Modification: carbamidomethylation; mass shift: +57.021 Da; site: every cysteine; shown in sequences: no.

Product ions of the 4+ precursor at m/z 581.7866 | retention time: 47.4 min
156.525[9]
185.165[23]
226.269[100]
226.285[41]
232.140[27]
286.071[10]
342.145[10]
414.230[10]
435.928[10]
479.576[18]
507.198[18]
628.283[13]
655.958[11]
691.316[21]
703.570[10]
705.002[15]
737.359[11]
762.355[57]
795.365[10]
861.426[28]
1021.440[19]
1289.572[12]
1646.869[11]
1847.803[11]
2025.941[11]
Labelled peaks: 232.140 y2; 507.198 y4; 691.316 y6; 762.355 y7; 861.426 y8; 1021.440 y9; 628.283 y11++; 185.165 a2
Potential peptides:
1. VLKEEHAVYPHCVAALCDGR, probable, 90%
Formula: C100H158N30O30S2
Calculated monoisotopic mass: 2323.1202 Da
Bonds covered: 7 of 19
From protein: phosphoribosylglycinamide formyltransferase 1 (CHLRE_12g550700v5, A0A2K3D664)
Residues: 265-284

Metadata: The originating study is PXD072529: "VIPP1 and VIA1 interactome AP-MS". The study covers Synechocystis sp. PCC 6803 and Chlamydomonas reinhardtii. Proteolysis: trypsin. Fragmentation = HCD.